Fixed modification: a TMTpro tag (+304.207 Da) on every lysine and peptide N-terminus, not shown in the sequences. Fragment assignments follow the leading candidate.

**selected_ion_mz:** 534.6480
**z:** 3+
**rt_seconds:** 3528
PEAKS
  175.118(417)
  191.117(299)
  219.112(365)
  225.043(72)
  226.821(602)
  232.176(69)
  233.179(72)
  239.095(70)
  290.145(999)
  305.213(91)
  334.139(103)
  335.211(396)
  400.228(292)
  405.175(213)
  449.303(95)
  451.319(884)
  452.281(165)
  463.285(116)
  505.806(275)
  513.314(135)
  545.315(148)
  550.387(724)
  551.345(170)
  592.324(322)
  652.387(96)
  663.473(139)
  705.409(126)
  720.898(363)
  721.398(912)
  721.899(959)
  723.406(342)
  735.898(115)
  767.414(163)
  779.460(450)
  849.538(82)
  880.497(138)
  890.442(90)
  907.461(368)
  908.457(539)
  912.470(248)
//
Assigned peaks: 175.118 = y1, 335.211 = y6++, 592.324 = b3, 400.228 = y4, 505.806 = y9++, 767.414 = y7-NH3, 545.315 = b7++, 880.497 = y8-NH3, 513.314 = y5, 705.409 = b4, 463.285 = b2, 652.387 = y6-NH3, 305.213 = cleaved tag
ID: SAEILDRIPAGR
Certainty: 99%
Mass error: +0.0 ppm
Intensity explained: 22%
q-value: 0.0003
Observed mass: 1600.922 Da
Order not fixed by the main ion series: S1-A2, L5-D6, P9-G11

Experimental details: Proteins were proteolysed with trypsin. Instrument: Orbitrap Fusion Lumos.